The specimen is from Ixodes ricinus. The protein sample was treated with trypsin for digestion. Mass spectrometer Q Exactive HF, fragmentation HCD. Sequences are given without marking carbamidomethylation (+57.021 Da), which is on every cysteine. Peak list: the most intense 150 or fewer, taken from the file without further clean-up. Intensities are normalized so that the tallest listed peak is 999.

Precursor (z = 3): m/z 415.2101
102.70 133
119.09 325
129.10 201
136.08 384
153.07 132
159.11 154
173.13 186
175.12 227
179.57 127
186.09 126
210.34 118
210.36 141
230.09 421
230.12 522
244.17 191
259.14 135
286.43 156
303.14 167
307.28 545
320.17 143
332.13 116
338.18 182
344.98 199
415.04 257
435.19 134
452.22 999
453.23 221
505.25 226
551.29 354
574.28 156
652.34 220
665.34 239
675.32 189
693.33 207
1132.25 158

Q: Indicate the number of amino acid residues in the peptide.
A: 10 amino acid residues.

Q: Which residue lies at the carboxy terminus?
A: Arginine [R].

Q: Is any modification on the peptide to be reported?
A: The answer is no.

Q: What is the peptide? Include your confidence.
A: YRQGSTVNYR
Confidence in the match: 99%

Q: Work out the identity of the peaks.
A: 175.12 (y1), 338.18 (y2), 452.22 (y3), 551.29 (y4), 652.34 (y5), 320.17 (b2), 505.25 (b4), 693.33 (b6), 435.19 (y3-NH3), 303.14 (b2-NH3), 574.28 (b5-H2O), 675.32 (b6-H2O), 665.34 (a6), 186.09 (internal QG), 136.08 (Imm-Y), 453.23 (y3 isotope)